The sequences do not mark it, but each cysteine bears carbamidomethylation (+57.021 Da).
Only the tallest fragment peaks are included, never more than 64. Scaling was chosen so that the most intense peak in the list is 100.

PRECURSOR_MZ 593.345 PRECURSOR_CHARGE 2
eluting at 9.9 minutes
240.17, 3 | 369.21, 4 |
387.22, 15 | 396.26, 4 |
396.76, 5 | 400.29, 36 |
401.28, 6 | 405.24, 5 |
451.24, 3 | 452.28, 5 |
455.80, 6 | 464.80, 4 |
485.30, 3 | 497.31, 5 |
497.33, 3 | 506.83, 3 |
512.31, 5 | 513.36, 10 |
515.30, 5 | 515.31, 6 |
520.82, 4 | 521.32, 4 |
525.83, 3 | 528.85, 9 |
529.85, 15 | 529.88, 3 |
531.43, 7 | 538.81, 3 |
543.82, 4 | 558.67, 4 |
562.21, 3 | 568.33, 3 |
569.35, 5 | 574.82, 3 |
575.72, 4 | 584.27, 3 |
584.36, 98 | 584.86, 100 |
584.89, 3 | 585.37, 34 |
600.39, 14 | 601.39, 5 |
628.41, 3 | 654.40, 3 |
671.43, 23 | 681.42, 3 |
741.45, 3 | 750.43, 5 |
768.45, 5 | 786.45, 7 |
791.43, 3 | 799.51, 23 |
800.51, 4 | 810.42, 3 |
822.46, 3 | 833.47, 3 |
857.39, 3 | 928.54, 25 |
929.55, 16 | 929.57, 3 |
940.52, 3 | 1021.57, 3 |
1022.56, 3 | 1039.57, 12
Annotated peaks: {"400.29": "y4", "513.36": "y5 +L", "600.39": "y6 +S", "671.43": "y7 +A", "799.51": "y8 +K", "928.54": "y9 +E", "464.80": "y9 2+", "528.85": "y10 2+ +K", "387.22": "b3 +EKE", "515.31": "b4 +K", "786.45": "b7 +ASL", "940.52": "b9 +PG", "1039.57": "b10 +V", "654.40": "y7-NH3", "240.17": "b2-H2O", "369.21": "b3-H2O", "497.31": "b4-H2O", "568.33": "b5-H2O", "569.35": "b5-NH3", "768.45": "b7-H2O", "1021.57": "b10-H2O", "1022.56": "b10-NH3", "584.36": "parent-H2O 2+", "401.28": "y4 isotope", "601.39": "y6 isotope", "800.51": "y8 isotope", "929.55": "y9 isotope"}
Plausible peptides: {"EKEKASLPGVK": 0.99}
Backbone bonds with an ion: 9 of 10
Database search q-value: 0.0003
Source protein: Elongation factor 1-beta (EEF1B2, P24534)
Location: 63-73
Precursor neutral mass: 1184.675 Da
Order not shown by the fragments: P8-G9

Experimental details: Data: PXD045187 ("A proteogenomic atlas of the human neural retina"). Species of origin: Homo sapiens. Sample conditions: material: neural retina; clinical group: healthy (no visual impairment). Peptides were generated by digestion with chymotrypsin. For these measurements the instrument was timsTOF Pro 2. Expect fragment mass errors of up to 0.5 m/z.